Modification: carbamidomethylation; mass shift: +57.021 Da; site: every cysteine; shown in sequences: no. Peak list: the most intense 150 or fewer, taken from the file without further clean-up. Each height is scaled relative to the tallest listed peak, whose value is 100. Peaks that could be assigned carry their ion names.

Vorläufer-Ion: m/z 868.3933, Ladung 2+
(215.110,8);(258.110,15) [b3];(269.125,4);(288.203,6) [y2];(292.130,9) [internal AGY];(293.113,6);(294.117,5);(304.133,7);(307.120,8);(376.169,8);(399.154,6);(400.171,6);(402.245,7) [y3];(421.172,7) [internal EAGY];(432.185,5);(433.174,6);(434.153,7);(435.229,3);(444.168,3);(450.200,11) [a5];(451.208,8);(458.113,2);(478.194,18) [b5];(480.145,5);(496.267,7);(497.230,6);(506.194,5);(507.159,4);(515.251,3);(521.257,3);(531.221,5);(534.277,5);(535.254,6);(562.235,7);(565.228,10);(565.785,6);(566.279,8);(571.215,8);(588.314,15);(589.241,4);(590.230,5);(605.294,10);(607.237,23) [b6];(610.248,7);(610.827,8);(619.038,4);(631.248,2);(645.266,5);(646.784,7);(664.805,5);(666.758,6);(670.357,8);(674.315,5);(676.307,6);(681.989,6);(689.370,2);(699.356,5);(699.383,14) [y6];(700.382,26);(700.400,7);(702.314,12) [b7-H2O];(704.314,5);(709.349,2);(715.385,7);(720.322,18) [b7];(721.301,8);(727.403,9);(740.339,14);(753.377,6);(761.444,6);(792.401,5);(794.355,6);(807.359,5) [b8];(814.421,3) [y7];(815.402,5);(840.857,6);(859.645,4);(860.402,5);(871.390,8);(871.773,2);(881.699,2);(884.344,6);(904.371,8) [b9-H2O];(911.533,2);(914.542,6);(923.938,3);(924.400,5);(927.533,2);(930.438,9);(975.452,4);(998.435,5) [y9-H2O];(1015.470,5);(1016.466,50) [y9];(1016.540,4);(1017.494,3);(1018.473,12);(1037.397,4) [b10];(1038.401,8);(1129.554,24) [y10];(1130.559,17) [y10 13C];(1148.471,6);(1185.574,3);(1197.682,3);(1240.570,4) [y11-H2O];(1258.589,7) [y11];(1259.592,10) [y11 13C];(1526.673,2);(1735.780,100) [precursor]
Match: GEAGYEISDDPEANIR (very high)
Calculated mass: 1734.7697 Da; Mass error: +1.4 ppm; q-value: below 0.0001

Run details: Taxonomy: Brucella abortus. The sample: material: cell lysate; extract: Strep-tag affinity pull-down of MpcA (MagStrep XT beads). Digestion protease: trypsin. Data were collected on timsTOF Pro.